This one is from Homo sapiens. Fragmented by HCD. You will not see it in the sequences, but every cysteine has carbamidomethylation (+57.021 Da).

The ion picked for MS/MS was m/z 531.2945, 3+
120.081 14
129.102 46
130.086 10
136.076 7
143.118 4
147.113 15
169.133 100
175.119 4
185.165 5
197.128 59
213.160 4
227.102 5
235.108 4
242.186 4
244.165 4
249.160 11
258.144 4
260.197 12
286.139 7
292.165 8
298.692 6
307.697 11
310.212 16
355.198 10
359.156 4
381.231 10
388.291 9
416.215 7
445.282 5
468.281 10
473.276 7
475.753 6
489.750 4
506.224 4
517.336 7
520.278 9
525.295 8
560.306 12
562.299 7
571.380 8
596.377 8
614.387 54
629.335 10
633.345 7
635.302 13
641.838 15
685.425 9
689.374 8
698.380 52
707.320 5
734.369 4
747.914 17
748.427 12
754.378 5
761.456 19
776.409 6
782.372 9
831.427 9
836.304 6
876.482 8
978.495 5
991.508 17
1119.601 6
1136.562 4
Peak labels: 169.133 a2; 197.128 b2; 614.387 y5; 698.380 y11^2; 129.102 y1-H2O; 761.456 y6; 747.914 y12^2; 991.508 y8; 310.212 b3; 147.113 y1; 641.838 y10^2; 120.081 Imm-F; 260.197 y2; 560.306 y9^2; 307.697 y5^2; 355.198 internal-PEK; 468.281 internal-PEKL; 381.231 y6^2; 130.086 y1-NH3; 520.278 internal-LYKD; 388.291 y3; 831.427 b7; 292.165 internal-YK; 876.482 y7; 525.295 precursor-H2O^3; 689.374 y11-H2O^2; 596.377 y5-H2O; 517.336 y4; 416.215 b7^2; 136.076 Imm-Y; 473.276 b4; 1119.601 y9; 298.692 y5-H2O^2; 227.102 internal-PE; 978.495 b8; 185.165 internal-VL-CO; 445.282 a4; 506.224 internal-KDDF; 489.750 b8^2; 242.186 y2-H2O; 213.160 internal-VL; 359.156 internal-KDD; 258.144 internal-EK
Possible identities:
1) PVLYKDDFPEKLK - 0.99
Backbone bonds with an ion: 12 of 12 | Taxon: Homo sapiens | Stretches of unproven order: none